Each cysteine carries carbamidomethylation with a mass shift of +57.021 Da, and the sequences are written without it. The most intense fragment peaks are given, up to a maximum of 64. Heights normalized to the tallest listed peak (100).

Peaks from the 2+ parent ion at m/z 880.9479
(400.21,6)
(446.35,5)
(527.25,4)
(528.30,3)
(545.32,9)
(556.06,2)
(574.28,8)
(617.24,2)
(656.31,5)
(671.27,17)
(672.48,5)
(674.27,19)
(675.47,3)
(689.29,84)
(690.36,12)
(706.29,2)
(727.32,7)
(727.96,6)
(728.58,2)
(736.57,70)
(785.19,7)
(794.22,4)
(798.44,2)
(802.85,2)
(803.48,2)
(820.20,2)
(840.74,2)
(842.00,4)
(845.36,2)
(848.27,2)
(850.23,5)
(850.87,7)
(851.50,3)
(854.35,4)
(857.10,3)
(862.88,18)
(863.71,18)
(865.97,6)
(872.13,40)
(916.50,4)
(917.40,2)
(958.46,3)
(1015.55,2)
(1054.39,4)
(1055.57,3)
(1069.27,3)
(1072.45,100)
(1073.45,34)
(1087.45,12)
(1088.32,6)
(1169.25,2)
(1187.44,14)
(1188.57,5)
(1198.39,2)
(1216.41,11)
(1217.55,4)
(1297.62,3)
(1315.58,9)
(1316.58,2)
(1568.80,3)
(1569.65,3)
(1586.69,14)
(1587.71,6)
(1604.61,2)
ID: SSDRKDGVLEEQIER [99%]
Modified residues: none
Formula: C71H121N23O29
Explained intensity: 77%
Backbone bonds with an ion: 9 of 14
Protein's organism: Homo sapiens
Precursor neutral mass: 1759.881 Da
Order not shown by the fragments: S1-D3, Q12-R15
Labelled peaks: y3-NH3 at 400.21, y4-H2O at 527.25, y4 at 545.32, b5 at 574.28, y5-H2O at 656.31, b6-H2O at 671.27, y5 at 674.27, y5 isotope at 675.47, b6 at 689.29, b6 isotope at 690.36, y12++ at 736.57, b8 at 845.36, precursor-H2O++ at 872.13, y7 at 916.50, y7 isotope at 917.40, b9 at 958.46, y8 at 1015.55, y9-H2O at 1054.39, y9-H2O isotope at 1055.57, y9 at 1072.45, y9 isotope at 1073.45, b10 at 1087.45, b10 isotope at 1088.32, y10 at 1187.44, b11-H2O at 1198.39, b11 at 1216.41, b11 isotope at 1217.55, y11-H2O at 1297.62, y11 at 1315.58, y13 or b14 at 1586.69

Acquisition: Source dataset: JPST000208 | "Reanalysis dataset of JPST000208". The sample was sourced from Homo sapiens. Sample details: material: cultured cells; health: colorectal cancer; mixed cell lines: SW480 (non-metastatic) and SW620 (metastatic). Protein cleavage by trypsin. The mass spectrometer used for acquisition was LTQ Orbitrap Velos. Fragment masses are of low resolution, good to about 0.5 m/z.